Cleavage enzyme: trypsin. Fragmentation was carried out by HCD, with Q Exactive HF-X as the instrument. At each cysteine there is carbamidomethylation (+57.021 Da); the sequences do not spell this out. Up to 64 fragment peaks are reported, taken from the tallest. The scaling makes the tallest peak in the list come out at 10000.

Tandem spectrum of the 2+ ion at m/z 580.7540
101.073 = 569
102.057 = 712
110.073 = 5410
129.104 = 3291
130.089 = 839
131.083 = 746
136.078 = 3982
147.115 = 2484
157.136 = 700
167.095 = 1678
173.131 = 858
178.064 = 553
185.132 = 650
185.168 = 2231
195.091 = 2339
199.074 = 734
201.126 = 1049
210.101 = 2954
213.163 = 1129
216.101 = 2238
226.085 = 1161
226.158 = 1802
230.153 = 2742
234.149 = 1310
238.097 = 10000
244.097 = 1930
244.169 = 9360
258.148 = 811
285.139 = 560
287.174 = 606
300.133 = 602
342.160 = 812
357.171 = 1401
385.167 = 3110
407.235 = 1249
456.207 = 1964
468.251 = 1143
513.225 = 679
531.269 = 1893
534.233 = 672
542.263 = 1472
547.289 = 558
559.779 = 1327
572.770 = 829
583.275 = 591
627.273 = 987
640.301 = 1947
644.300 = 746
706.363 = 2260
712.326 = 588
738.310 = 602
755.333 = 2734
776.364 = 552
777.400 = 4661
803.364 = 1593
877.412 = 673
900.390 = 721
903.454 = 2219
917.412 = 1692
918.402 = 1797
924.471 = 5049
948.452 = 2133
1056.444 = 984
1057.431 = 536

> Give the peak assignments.
y1 +K 147.115; y2 +S 234.149; y4 +SF 468.251; y5 +D 583.275; y6 +G 640.301; y7 +Y 803.364; y8 +N 917.412; b2 +NE 244.097; y1-H2O 129.104; y1-NH3 130.089; y8-NH3 900.390; b2-H2O 226.085; a2 216.101; immonium E 102.057; immonium Y 136.078

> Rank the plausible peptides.
NENYGDSFSK (near certain)
Likely also present: IVATNDGSLDR/2 at m/z 580.81, with b2 213.163; y5 547.289; y7 776.364; y8 877.412; y9 948.452